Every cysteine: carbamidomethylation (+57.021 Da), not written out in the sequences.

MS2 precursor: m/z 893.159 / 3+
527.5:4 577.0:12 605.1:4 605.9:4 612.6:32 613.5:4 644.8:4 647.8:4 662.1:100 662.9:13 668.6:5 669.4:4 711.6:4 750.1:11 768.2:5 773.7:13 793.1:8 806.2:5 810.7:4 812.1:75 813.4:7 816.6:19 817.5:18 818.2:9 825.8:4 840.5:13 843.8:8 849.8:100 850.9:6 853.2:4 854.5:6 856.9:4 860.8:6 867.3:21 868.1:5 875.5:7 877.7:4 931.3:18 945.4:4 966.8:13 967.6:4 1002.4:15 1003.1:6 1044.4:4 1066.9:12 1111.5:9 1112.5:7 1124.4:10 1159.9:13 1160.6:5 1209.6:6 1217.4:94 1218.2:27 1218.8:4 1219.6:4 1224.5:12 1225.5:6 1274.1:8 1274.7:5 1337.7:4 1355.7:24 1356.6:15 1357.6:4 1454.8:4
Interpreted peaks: 945.4 is y9; 1044.4 is y10; 1355.7 is y13; 1454.8 is y14; 840.5 is b8; 527.5 is b10^2; 577.0 is b11^2; 612.6 is b12^2; 662.1 is b13^2; 768.2 is b15^2; 867.3 is b17^2; 931.3 is b18^2; 966.8 is b19^2; 1002.4 is b20^2; 1066.9 is b21^2; 1124.4 is b22^2; 750.1 is b22^3; 1159.9 is b23^2; 773.7 is b23^3; 1217.4 is b24^2; 812.1 is b24^3; 849.8 is b25^3; 1337.7 is y13-H2O; 1274.1 is b25^2 or y25-H2O^2; 1356.6 is y13 M+1
Proposed sequence: LPGHKLPPNVVAVPDVVQAAEDADIL
Confidence: 99%
Other candidates: n/a
PTMs: none
Calculated monoisotopic mass: 2676.4487 Da
Share of listed intensity explained: 70%
Organism: Homo sapiens
Residues the ladder does not order: L1-P8, N9-V10, P14-D15

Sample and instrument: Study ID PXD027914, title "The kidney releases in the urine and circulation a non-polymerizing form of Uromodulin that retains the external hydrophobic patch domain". The sample was sourced from Homo sapiens. Conditions of this sample: method: Orbitrap Fusion Lumos, chymotrypsin digest, CID. Enzyme used for proteolysis: chymotrypsin. These are CID spectra. Fragment m/z values are accurate only to about 0.5.